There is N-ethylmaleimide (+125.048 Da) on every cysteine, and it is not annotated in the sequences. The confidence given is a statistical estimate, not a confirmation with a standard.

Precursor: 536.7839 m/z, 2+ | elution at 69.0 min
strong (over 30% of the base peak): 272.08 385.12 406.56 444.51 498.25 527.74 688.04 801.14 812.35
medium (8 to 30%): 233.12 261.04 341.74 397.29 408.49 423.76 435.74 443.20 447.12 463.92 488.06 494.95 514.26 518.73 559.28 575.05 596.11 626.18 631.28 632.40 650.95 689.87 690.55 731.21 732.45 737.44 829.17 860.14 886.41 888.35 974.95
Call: MEWQILPR
Confidence in the match: confident
PTMs: none
Elemental formula: C49H77N13O12S
Calculated mass: 1071.5535 Da
Matched intensity: 58%
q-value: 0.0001
Measured neutral mass: 1071.553 Da
Order taken from the database: M1-E2, P7-R8
Ion assignments: a2 233.12, b2 261.04, y2 272.08, y3 385.12, y6²⁺ 406.56, b3 447.12, y4 498.25, parent-H2O²⁺ 527.74, b4 575.05, y5 626.18, b5 688.04, b6 801.14, y6 812.35

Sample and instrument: Proteins were subjected to digestion with trypsin. MS instrument: Orbitrap Fusion Lumos | fragmentation: CID. Fragment masses are of low resolution, good to about 0.5 m/z.